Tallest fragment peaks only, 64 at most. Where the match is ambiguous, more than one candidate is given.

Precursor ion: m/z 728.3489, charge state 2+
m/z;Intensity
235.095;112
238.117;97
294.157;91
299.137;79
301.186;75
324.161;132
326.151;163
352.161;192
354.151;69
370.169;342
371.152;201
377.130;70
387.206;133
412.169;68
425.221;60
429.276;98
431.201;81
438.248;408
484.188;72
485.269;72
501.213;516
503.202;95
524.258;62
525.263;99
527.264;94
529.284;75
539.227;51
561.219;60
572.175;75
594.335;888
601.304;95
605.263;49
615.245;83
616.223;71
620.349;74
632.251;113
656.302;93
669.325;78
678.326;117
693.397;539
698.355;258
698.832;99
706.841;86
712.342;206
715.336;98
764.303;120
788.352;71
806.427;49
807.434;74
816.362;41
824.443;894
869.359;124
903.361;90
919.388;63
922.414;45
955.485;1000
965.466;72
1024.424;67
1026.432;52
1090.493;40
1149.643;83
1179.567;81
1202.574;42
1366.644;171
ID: (+26.02)-AGTNMMMVGVHGPK
Confidence: moderate
Annotation:
b3-H2O: 238.117
GVH internal: 294.157
y3: 301.186
b4-H2O: 352.161
b4: 370.169
NMM internal: 377.130
MVGV internal: 387.206
y4: 438.248
b5-NH3: 484.188
b5: 501.213
y6: 594.335
b6: 632.251
y7: 693.397
y8: 824.443
b9: 919.388
y9: 955.485

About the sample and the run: Biological source: Homo sapiens. Tissue ground in liquid nitrogen, lysed in Triton X-100 buffer with protease inhibitors, acetone precipitated, trypsin digested, reduced and alkylated, desalted on Strata X SPE; Khib peptide enrichment for the modification analysis; timsTOF Pro LC-MS/MS. The digesting enzyme was trypsin. Spectra were acquired on timsTOF Pro. Charge deconvolution was applied to those fragments whose charge was readable.